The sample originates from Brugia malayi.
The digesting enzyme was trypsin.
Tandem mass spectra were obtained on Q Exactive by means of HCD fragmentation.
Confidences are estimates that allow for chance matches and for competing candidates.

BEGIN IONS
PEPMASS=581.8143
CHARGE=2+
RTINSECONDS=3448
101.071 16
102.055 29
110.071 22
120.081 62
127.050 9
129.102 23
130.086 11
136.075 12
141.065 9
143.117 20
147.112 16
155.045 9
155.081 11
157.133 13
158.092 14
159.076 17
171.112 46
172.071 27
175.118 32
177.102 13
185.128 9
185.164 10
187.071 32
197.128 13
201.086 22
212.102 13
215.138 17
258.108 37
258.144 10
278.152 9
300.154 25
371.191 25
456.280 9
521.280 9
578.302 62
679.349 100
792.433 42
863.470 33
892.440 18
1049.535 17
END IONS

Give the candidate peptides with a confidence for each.
LGEALTGFQAR [high, 99%]

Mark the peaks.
{"imm(Q)": 101.071, "imm(E)": 102.055, "imm(F)": 120.081, "internal-TG-H2O": 141.065, "a2": 143.117, "internal-AL-CO": 157.133, "y1-NH3": 158.092, "internal-TG": 159.076, "b2": 171.112, "y1": 175.118, "internal-AL": 185.128, "internal-GE": 187.071, "internal-LT-H2O": 197.128, "internal-EA": 201.086, "internal-LT": 215.138, "internal-GEA": 258.108, "b3": 300.154, "b4": 371.191, "y4": 521.280, "y5": 578.302, "y6": 679.349, "y7": 792.433, "y8": 863.470, "y10": 1049.535}

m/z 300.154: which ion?
The peak at m/z 300.154 is the ion b3, which here means the first 3 residues (LGE), charge 1+.

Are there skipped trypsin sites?
No site was missed.